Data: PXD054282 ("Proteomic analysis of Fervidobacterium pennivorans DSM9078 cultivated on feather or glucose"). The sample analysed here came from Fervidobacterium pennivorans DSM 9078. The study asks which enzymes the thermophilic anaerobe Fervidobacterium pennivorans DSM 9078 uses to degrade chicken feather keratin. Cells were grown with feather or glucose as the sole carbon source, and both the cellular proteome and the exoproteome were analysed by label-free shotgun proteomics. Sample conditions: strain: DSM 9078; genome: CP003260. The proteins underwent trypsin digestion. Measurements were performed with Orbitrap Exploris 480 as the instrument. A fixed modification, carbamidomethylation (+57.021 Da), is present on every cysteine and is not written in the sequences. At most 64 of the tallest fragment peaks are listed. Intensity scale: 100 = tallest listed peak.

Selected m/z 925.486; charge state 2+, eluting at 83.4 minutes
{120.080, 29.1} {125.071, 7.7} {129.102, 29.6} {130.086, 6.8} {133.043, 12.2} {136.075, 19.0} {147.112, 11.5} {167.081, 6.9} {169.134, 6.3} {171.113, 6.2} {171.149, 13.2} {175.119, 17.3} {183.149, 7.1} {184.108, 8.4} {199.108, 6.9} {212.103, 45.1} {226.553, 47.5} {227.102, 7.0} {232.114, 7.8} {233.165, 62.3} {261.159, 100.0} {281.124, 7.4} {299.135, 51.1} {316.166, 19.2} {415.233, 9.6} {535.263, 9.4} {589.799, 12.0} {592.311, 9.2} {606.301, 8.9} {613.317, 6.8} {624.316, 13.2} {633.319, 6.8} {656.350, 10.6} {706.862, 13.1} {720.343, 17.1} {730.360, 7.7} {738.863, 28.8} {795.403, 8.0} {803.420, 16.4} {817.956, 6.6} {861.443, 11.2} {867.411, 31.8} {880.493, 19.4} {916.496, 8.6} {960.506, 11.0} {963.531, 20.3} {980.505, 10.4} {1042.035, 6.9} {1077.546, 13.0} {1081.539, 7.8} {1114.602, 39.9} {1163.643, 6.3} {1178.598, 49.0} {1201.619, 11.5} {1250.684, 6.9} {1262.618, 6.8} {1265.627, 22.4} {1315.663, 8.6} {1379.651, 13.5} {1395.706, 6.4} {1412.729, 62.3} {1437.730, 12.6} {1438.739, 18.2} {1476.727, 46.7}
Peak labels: b2+ = 261.159, a2+ = 233.165, y14-CH4SO+ = 1412.729, int. PNS = 299.135, y11+ = 1178.598, y14+ = 1476.727, int. PN = 212.103, y11-CH4SO+ = 1114.602, y8+ = 867.411, imm(F) = 120.080, y14++ = 738.863, y12+ = 1265.627, y1+ = 175.119, y7+ = 720.343, y13+ = 1379.651, y12-H2O++ = 624.316, y14-CH4SO++ = 706.862, y11++ = 589.799, y7-CH4SO+ = 656.350, y9+ = 980.505, y5+ = 535.263, y6+ = 606.301, y9-CH4SO+ = 916.496, y13-CH4SO+ = 1315.663, int. PN-CO = 184.108, y15++ = 795.403, y10+ = 1081.539, y14-NH3++ = 730.360, int. PNS-H2O = 281.124, int. PT = 199.108, y12++ = 633.319, int. PT-CO = 171.113
Sequence: IFIPNSPTLFNAGM[Oxidation]GVR [99%]
Calculated mass: 1848.9556 Da | Protein: Vitamin B12-dependent ribonucleotide reductase (Ferpe_0850, H9UBS3) | Protein positions: 95-111 | Organism: Fervidobacterium pennivorans | Residues whose order the peaks leave open: I1-F2, G13-V16